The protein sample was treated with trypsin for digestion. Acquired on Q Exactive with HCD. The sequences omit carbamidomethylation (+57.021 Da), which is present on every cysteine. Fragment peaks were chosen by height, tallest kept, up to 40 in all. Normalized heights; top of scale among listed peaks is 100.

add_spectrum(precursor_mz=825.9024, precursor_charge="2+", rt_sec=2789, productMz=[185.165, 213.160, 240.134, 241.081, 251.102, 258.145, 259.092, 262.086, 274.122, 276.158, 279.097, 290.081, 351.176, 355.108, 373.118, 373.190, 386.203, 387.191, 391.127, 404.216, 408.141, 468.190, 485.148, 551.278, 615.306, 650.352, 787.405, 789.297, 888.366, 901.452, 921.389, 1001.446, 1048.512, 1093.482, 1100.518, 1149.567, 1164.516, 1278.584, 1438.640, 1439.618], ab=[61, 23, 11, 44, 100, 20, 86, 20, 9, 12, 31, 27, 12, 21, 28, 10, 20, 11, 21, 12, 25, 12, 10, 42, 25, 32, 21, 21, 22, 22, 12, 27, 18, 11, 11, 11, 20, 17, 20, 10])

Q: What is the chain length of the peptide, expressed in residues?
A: 13 residues.

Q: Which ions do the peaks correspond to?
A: 185.165 = a2 | 551.278 = y4 | 650.352 = y5 | 373.118 = internal-CET-H2O | 1001.446 = b8 | 213.160 = b2 | 901.452 = y7 | 391.127 = internal-CET | 787.405 = y6 | 258.145 = y2-H2O | 1438.640 = y11 | 386.203 = y3-H2O | 1048.512 = y8 | 404.216 = y3 | 276.158 = y2 | 351.176 = internal-NHV | 1149.567 = y9 | 387.191 = y3-NH3 | 1100.518 = b9 | 373.190 = b3

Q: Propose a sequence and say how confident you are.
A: VLCETFNHVFQEK, probability 99%

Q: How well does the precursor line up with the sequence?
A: Compared with the calculated m/z (825.9009), the error amounts to +1.9 ppm.

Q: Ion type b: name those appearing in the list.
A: b2, b3, b8 and b9.